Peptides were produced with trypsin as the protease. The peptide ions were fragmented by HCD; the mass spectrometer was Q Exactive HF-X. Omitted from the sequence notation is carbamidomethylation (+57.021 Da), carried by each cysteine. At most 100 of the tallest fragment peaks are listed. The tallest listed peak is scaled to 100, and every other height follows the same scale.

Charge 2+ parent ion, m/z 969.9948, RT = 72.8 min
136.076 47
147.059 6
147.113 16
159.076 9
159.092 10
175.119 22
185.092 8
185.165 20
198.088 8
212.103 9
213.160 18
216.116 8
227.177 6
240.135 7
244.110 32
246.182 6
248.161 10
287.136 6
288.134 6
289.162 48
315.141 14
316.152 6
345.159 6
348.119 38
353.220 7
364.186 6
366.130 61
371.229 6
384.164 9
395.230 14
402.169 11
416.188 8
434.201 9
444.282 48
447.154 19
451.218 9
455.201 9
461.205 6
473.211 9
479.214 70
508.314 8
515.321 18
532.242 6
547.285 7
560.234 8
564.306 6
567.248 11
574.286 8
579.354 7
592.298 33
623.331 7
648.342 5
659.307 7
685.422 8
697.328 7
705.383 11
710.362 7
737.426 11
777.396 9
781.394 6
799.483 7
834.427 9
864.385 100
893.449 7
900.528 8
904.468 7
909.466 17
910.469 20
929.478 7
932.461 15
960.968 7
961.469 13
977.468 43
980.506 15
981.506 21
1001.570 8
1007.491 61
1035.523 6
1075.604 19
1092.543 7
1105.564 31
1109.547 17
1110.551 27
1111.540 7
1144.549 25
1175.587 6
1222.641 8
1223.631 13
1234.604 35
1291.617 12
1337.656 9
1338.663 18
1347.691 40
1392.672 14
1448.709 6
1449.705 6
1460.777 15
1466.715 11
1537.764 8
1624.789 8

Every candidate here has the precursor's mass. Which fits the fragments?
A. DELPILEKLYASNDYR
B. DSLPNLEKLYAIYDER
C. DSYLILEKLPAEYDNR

Answer: C
Matched ions (b and y): 2 for A, 2 for B and 15 for C.

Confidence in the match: 99%
Explained peaks:
864.39,y7+
479.21,b4+
366.13,b3+
289.16,y2+
136.08,Imm-Y
977.47,y8+
1347.69,y11+
348.12,b3-H2O+
1234.60,y10+
592.30,b5+
1105.56,y9+
175.12,y1+
1075.60,b9+
1460.78,y12+
705.38,b6+
567.25,y4+
451.22,a4+
834.43,b7+
574.29,b5-H2O+
353.22,int(LEK-H2O)
564.31,a5+
461.21,b4-H2O+
371.23,int(LEK)
364.19,int(SYL)
227.18,int(LI)
Apparently also in the isolation window: GWASAQDIEAGDGTALFTK (2+), giving y1+ 147.11, b2+ 244.11, y2+ 248.16, y3+ 395.23, b5+ 473.21, y4+ 508.31, y5+ 579.35, y9+ 909.47, y10+ 980.51, y11+ 1109.55, y13+ 1337.66